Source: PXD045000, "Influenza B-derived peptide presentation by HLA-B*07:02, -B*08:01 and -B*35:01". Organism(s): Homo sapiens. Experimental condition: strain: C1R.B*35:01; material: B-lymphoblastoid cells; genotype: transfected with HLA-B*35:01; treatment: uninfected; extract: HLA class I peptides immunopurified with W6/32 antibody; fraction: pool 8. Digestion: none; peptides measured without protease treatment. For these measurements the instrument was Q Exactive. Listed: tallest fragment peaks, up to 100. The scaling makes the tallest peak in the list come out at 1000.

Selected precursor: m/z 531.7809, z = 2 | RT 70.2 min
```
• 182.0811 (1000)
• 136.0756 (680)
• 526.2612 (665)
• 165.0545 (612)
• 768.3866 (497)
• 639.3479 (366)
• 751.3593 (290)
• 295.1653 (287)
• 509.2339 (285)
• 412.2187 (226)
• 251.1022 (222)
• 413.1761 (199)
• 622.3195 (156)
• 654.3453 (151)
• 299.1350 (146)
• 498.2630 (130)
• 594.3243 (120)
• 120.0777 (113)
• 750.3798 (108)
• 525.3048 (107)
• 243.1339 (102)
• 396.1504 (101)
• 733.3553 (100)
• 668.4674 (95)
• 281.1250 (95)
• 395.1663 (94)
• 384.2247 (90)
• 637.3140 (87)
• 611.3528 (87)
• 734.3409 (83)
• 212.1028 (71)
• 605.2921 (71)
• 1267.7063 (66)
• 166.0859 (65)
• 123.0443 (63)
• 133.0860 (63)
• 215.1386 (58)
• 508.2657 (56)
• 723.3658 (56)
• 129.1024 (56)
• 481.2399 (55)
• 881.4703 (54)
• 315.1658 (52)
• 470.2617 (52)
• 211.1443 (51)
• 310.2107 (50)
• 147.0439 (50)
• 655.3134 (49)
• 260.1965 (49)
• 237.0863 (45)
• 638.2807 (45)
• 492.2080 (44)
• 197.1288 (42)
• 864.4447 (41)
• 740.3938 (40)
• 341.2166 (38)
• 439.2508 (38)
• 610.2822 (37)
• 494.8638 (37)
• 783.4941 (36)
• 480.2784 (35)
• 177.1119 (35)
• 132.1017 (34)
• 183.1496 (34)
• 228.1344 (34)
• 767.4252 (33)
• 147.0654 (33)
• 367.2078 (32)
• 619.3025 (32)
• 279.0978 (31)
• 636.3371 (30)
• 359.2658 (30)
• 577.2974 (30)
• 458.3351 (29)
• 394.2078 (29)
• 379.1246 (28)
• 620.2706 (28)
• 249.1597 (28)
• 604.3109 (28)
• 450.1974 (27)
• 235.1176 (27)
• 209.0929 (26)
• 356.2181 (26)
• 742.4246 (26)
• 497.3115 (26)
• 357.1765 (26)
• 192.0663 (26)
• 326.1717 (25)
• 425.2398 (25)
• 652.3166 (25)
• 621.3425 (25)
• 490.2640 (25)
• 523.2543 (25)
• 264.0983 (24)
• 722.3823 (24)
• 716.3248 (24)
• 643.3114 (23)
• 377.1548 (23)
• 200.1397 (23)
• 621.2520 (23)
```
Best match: NPSNLLELY, probability 99%
Mods: none; Calculated mass: 1061.5393 Da; Intensity explained: 63%; Bonds covered: 7 of 8; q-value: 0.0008; Source protein: RAB7A-interacting MON1-CCZ1 complex subunit 1 (RIMOC1, A6NDU8); Residues: 59-67; Neutral mass: 1061.547 Da
Interpreted peaks: {"y(1)": 182.08, "immonium Y": 136.08, "b(5)": 526.26, "b(7)": 768.39, "b(6)": 639.35, "b(7)-NH3": 751.36, "y(2)": 295.17, "b(5)-NH3": 509.23, "internal-PSNL": 412.22, "b(4)": 413.18, "b(6)-NH3": 622.32, "internal-PSNLLE": 654.35, "b(3)": 299.14, "a(5)": 498.26, "b(7)-H2O": 750.38, "internal-PSNLL": 525.30, "internal-LE": 243.13, "b(4)-NH3": 396.15, "b(3)-H2O": 281.13, "b(4)-H2O": 395.17, "a(6)": 611.35, "b(2)": 212.10, "internal-LE-CO": 215.14, "b(8)": 881.47, "internal-SNL": 315.17, "internal-NLLE": 470.26, "b(8)-NH3": 864.44, "a(7)": 740.39, "internal-NLL": 341.22, "internal-NL": 228.13, "internal-LLE": 356.22, "internal-NL-CO": 200.14}